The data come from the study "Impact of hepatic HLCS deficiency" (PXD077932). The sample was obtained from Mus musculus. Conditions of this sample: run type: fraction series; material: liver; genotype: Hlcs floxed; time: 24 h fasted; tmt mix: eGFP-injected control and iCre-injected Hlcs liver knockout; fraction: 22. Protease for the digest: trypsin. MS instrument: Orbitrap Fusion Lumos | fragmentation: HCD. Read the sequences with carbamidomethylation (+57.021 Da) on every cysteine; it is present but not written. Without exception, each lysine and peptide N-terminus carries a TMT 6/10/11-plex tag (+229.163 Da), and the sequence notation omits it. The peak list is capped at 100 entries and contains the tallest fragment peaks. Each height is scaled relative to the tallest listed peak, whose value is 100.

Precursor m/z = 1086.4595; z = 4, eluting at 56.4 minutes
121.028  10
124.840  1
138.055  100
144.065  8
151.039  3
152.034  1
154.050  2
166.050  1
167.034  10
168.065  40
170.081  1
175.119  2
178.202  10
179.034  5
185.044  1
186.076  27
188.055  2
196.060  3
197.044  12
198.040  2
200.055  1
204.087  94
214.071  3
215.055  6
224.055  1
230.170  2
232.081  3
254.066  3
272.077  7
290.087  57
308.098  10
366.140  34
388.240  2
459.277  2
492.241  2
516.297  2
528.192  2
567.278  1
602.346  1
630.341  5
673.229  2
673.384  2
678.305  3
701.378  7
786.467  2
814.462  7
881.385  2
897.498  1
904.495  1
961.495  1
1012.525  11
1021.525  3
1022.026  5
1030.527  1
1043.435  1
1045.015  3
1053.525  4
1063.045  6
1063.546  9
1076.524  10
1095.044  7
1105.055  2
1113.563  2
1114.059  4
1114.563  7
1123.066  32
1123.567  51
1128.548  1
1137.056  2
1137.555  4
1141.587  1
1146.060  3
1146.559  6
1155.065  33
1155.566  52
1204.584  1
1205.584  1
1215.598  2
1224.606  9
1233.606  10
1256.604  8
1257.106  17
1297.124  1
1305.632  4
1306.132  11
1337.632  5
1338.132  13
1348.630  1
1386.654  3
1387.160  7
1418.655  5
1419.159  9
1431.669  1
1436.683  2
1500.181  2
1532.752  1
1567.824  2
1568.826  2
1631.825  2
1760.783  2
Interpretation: GTAGNALM[+15.9949]DGASQLVGEN[+2236.7623]R
Posterior probability: 90%
Other contenders: none found
Mods: oxidation on M8 and an N-glycan of composition HexNAc4Hex5NeuGc2 on N18; Chemical formula: C166[13C]4H281N32[15N]O95S; Protein: Fibrinogen beta chain (Fgb, Q8K0E8); Location: 367-385; Organism: Mus musculus; Measured neutral mass: 4341.809 Da; Order taken from the database: G1-T2, G10-A11, S12-L14, G16-N18
Peak assignments: oxonium HexNAc fragment at 138.055, oxonium HexNAc fragment at 144.065, oxonium HexNAc-2H2O at 168.065, y1 at 175.119, oxonium HexNAc-H2O at 186.076, oxonium HexNAc at 204.087, cleaved tag at 230.170, oxonium NeuGc-H2O at 290.087, oxonium NeuGc at 308.098, oxonium HexHexNAc at 366.140, b2 at 388.240, b3 at 459.277, b4 at 516.297, oxonium Hex2HexNAc at 528.192, a5 at 602.346, b5 at 630.341, a6 at 673.384, b6 at 701.378, a7 at 786.467, b7 at 814.462, b8-CH4SO at 897.498, b8 at 961.495, y10-H2O at 1012.525, y10 at 1030.527, Y0^2+ at 1053.525, b9 at 1076.524, Y1^2+ at 1155.065, Y1^2+ isotope at 1155.566, b11 at 1204.584, b11 isotope at 1205.584, Y2^2+ at 1256.604, Y2^2+ isotope at 1257.106, Y3^2+ at 1337.632, Y3^2+ isotope at 1338.132, Y4^2+ at 1418.655, Y4^2+ isotope at 1419.159, b14 at 1532.752, b15-CH4SO at 1567.824, b15-CH4SO isotope at 1568.826, b15 at 1631.825